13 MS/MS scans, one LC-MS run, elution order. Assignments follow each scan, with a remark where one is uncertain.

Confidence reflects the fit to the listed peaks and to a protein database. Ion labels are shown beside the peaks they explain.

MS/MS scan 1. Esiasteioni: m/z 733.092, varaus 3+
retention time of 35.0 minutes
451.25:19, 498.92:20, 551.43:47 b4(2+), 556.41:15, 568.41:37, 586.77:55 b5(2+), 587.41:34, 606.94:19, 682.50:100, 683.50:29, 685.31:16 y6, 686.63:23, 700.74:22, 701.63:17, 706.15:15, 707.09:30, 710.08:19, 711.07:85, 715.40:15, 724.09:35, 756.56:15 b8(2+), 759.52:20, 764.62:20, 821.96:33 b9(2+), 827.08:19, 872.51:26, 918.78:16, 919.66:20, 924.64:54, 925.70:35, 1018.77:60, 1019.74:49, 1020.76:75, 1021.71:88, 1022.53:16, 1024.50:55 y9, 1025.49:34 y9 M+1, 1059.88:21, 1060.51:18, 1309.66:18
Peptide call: (tmtpro)-K(tmtpro)VQHAPLEMGPQPR at M+1, 60%

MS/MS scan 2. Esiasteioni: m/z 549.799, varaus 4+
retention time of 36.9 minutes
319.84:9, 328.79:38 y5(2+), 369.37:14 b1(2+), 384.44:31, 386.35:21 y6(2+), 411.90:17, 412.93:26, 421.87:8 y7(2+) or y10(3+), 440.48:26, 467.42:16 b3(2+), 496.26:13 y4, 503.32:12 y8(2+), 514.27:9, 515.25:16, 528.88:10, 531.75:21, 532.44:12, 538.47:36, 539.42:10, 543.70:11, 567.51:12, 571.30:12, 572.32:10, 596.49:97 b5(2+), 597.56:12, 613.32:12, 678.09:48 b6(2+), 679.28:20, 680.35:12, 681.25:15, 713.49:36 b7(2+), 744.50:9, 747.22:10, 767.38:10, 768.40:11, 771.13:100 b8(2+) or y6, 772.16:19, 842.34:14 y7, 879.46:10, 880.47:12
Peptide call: (tmtpro)-K(tmtpro)PVEEYAN(deam)C(cam)HLAR, 98%
Elemental formula: C84[13C]14H156N22[15N]4O28S
Matched intensity: 50%

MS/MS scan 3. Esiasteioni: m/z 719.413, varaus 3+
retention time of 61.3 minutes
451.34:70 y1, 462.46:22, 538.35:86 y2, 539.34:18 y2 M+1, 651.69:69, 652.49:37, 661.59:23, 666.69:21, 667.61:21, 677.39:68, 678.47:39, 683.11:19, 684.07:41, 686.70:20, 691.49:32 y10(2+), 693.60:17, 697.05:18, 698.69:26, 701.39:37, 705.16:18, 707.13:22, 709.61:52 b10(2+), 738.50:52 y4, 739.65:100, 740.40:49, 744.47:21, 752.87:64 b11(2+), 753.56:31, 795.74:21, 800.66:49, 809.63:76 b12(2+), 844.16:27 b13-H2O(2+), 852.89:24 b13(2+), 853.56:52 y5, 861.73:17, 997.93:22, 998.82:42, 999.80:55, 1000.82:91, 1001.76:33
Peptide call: (tmtpro)-LRAEEASLQDSLSK(tmtpro) at M+1, 85%
Elemental formula: C80[13C]14H161N21[15N]4O31
Matched intensity: 34%

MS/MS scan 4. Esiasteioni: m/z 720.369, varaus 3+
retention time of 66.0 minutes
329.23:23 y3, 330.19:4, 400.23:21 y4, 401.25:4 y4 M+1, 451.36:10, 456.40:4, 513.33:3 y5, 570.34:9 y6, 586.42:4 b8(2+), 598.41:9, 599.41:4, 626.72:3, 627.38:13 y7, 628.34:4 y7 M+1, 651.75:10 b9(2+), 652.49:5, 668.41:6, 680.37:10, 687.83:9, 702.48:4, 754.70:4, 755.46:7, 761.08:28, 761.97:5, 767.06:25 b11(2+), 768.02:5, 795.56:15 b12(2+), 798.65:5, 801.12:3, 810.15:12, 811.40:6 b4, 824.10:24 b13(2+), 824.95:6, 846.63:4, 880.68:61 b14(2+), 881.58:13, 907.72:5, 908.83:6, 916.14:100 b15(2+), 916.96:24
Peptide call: (tmtpro)-R(cit)SYVSSGEMMVGGLAPGR, 40%

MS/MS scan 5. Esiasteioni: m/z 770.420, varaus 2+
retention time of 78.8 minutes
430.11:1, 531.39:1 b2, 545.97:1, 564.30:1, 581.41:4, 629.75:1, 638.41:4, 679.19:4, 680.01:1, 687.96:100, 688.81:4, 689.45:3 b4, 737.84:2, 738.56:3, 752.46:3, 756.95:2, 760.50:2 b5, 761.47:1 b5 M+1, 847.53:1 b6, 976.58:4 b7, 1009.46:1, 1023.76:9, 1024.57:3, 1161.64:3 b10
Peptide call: (tmtpro)-IISAASEGGANVF, 90%
Elemental formula: C62[13C]7H111N15[15N]2O22
Matched intensity: 9%

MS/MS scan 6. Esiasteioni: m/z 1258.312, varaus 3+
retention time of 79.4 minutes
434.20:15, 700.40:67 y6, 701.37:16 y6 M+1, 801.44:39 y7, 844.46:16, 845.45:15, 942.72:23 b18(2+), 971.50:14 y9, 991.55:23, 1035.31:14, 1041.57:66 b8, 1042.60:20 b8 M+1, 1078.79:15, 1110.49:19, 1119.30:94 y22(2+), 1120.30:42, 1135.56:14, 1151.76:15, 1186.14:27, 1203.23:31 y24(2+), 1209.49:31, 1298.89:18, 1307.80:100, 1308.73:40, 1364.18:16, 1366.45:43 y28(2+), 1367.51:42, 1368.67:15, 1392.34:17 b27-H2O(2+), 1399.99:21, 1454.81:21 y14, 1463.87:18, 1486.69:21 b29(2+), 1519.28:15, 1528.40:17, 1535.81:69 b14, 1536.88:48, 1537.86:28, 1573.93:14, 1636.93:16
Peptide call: (tmtpro)-GAM(ox)PPAPVPAGTPAPPGPATMMPDGTLGLTPPTTER at M+1, 70%; alternatively (tmtpro)-GAMP(ox)PAPVPAGTPAPPGPATMMPDGTLGLTPPTTER at M+1, 10%; alternatively (tmtpro)-GAMPP(ox)APVPAGTPAPPGPATMMPDGTLGLTPPTTER at M+1, 10%
Too few site-determining ions to place the modification firmly.

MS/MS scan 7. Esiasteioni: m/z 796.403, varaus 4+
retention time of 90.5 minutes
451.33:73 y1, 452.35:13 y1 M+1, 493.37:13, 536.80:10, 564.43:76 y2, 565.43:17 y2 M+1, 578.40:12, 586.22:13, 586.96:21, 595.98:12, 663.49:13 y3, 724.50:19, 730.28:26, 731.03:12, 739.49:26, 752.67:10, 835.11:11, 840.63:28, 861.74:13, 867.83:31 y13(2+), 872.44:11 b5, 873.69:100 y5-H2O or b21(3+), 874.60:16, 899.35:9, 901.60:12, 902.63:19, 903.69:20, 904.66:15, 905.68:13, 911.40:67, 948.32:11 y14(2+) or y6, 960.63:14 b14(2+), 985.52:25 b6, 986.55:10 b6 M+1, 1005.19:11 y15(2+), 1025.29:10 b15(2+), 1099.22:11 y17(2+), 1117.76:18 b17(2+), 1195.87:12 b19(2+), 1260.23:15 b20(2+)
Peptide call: (tmtpro)-SFDSMISTNC(cam)TEELENAGVEVLK(tmtpro) at M+1, 90%
Elemental formula: C123[13C]14H223N29[15N]4O48S2
Matched intensity: 54%

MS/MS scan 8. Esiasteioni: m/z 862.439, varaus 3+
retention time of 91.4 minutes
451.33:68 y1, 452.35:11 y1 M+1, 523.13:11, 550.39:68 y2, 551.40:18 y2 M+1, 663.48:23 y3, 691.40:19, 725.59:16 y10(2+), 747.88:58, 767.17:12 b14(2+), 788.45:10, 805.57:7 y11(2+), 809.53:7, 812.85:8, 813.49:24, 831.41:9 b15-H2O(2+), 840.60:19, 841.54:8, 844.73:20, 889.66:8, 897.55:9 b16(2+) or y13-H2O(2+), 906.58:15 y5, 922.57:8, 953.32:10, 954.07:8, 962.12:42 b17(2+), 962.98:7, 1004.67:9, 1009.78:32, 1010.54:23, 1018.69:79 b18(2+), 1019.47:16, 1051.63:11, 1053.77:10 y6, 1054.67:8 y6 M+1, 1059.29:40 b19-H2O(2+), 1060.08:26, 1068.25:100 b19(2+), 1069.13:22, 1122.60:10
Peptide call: AAHVFFTDSC(cam)PDALFNELVK(tmtpro), 90%
Elemental formula: C112[13C]7H178N26[15N]2O34S
Matched intensity: 59%

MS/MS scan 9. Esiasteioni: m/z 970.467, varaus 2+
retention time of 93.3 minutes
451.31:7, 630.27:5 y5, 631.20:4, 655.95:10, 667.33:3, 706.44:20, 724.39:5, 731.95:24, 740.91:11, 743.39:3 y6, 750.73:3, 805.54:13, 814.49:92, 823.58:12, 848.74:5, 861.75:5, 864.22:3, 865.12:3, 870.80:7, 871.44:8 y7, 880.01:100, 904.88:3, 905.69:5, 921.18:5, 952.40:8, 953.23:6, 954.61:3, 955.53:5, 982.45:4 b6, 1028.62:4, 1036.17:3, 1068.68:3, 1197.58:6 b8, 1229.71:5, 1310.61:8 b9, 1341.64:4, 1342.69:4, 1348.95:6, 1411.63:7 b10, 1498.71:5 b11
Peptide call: (tmtpro)-SLDDSC(cam)SQLTSFLY, 90%
Elemental formula: C78[13C]7H131N17[15N]2O30S
Matched intensity: 10%

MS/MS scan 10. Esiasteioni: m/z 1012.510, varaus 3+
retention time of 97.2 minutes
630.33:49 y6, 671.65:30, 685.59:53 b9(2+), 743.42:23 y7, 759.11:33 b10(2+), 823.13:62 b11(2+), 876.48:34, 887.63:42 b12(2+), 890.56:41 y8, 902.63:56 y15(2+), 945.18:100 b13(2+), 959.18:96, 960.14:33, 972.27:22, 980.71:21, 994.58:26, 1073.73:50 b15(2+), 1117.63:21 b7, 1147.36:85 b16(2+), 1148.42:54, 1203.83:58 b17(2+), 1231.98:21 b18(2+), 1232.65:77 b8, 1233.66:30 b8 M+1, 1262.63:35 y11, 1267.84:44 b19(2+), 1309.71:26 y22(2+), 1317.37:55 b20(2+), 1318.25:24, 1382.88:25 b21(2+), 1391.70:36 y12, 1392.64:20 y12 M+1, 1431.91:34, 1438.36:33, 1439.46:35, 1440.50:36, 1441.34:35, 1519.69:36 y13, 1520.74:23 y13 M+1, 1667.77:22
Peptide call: (tmtpro)-LLESLQEN(deam)HFQEDEQFLGAVMPR, 95%
Elemental formula: C128[13C]7H208N32[15N]2O43S
Matched intensity: 67%

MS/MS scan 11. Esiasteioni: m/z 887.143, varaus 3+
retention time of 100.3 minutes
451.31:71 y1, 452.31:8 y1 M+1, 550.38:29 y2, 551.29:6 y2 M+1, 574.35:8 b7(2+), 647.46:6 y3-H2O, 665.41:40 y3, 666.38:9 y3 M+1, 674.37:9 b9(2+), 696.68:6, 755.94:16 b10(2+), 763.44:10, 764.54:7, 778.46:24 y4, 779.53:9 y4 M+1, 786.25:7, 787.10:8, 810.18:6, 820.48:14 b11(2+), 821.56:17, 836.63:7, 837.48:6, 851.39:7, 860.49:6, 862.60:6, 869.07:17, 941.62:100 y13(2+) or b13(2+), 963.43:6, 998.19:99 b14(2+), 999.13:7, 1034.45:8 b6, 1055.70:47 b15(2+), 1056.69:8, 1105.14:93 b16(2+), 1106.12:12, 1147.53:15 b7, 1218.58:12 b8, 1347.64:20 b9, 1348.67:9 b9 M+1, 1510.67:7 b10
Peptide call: (tmtpro)-DVMQQQLAEYQ(deam)ELLDVK(tmtpro), 95%
Elemental formula: C105[13C]14H193N23[15N]4O38S
Matched intensity: 82%

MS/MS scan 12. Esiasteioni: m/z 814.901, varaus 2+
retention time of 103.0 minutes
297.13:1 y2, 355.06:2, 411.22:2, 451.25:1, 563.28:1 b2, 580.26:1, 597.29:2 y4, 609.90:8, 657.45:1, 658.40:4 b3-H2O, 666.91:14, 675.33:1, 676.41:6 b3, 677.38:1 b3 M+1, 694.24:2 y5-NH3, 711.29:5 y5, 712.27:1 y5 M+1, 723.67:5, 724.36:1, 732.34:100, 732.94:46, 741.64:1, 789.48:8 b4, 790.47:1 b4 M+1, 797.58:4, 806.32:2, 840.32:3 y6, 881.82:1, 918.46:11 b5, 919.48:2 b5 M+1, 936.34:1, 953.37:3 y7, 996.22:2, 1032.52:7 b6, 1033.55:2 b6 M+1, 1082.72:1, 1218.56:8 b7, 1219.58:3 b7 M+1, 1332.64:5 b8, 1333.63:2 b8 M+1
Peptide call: (tmtpro)-EEILENWNMF, 99%
Elemental formula: C68[13C]7H110N14[15N]2O22S
Matched intensity: 28%

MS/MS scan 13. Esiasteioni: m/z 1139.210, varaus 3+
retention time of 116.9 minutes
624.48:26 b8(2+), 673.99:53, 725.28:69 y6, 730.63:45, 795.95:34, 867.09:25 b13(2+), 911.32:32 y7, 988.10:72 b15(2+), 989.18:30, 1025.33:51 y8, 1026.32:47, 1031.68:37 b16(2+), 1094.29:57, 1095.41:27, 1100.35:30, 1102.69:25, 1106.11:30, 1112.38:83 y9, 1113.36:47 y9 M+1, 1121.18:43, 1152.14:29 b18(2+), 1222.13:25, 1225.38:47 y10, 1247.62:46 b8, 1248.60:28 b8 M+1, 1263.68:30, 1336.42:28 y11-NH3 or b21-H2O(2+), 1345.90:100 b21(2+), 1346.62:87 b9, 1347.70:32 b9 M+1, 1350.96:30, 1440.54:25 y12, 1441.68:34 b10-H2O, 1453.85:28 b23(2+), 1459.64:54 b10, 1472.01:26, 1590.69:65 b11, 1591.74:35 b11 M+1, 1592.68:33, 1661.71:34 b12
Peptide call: (tmtpro)-IEDEIDDIVLMAANQSQLSNWDTC(cam)SSR at M+1, 90%
Elemental formula: C136[13C]7H229N37[15N]2O53S2
Matched intensity: 66%

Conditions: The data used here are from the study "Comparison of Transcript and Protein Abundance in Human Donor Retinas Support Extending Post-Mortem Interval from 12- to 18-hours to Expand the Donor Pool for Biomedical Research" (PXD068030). The sample material stems from Homo sapiens. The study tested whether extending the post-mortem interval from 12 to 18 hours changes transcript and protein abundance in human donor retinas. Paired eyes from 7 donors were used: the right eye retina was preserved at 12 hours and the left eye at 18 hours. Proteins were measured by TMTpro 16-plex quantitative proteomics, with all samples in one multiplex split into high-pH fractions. Conditions of this sample: material: retina (macular punch inferior to fovea); mixed in multiplex: post-mortem interval 12 h and 18 h, 7 donors; fraction: high pH fraction 24% acetonitrile. Digestion was done with trypsin. MS instrument: Orbitrap Eclipse | fragmentation: CID. MS2 resolution: low (0.5 m/z tolerance).